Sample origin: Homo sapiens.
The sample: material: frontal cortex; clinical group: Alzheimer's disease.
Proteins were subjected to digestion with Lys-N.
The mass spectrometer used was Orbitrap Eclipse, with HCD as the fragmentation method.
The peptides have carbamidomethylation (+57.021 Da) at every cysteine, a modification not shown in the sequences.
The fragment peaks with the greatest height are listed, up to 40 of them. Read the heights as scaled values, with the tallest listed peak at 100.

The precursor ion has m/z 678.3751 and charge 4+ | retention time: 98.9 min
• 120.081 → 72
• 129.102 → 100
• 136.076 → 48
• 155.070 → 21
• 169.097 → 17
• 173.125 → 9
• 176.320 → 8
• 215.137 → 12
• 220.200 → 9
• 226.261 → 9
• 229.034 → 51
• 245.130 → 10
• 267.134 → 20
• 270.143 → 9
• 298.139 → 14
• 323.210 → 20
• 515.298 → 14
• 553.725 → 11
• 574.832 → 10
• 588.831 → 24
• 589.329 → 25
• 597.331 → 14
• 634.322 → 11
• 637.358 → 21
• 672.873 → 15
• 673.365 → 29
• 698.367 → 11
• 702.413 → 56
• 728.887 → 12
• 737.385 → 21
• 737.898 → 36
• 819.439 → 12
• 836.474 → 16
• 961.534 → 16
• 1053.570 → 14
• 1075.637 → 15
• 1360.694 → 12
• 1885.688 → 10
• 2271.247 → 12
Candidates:
1. KGAFRIEINFPAEYPFKPPKITF, probability 90%
Mods: none
Elemental formula: C133H196N30O31
Bond coverage: 8 of 22
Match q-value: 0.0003
From protein: Ubiquitin-conjugating enzyme E2 L3 (UBE2L3, P68036)
Location: 48-70
Observed mass: 2709.471 Da
Ion assignments:
- b3-H2O(2+), 120.08
- y6, 702.41
- imm(Y), 136.08
- b10(2+) 13C, 589.33
- b10(2+), 588.83
- b11(2+), 637.36
- b13(2+), 737.39
- y2, 267.13
- internal-KPP, 323.21
- b2-NH3, 169.10
- b12(2+), 672.87
- b9(2+), 515.30
- internal-PAE, 298.14
- b18(2+), 1053.57
- b13-NH3(2+), 728.89